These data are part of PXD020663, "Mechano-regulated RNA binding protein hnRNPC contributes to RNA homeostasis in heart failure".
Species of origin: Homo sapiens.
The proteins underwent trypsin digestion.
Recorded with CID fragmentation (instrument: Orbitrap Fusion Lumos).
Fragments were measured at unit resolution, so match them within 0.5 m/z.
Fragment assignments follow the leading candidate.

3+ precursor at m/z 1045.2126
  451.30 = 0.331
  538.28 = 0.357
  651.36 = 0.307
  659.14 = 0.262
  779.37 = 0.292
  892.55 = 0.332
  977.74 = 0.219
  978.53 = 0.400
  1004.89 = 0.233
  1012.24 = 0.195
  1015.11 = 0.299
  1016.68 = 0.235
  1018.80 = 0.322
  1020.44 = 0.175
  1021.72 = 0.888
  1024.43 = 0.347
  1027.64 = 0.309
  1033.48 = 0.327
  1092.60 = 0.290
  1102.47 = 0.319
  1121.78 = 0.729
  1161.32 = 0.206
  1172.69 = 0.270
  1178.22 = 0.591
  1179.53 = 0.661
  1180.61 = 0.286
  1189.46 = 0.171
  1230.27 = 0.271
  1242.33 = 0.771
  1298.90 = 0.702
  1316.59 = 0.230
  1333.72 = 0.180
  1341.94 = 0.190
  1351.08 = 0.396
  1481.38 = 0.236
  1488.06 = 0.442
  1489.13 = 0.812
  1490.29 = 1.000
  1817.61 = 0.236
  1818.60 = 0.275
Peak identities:
mz,ion
451.30,y1
538.28,y2
651.36,y3
779.37,y4
892.55,y5
1092.60,y7
1179.53,y8
1316.59,y9
659.14,y9²⁺
1016.68,y16²⁺
1351.08,y22²⁺
1102.47,b7
1189.46,b8
977.74,b15²⁺
1121.78,b18²⁺
1178.22,b19²⁺
1242.33,b20²⁺
1298.90,b21²⁺
1021.72,b16²⁺ or y6
1341.94,b22²⁺ or y22-H2O²⁺
1180.61,y8 M+1
Call: [TMTpro]-EFSSSFLSAEEEGLHSAELQLSK[TMTpro] (secure)
Mods: a TMTpro tag on the N-terminus and a TMTpro tag on K23; Monoisotopic mass: 3132.6112 Da; Mass error: +1.5 ppm; Bond coverage: 11 of 22; Source protein: Titin (TTN, Q8WZ42); Residues: 3454-3476; Organism: Homo sapiens; Neutral mass: 3132.616 Da; Order taken from the database: F2-L7, A9-L14, A17-E18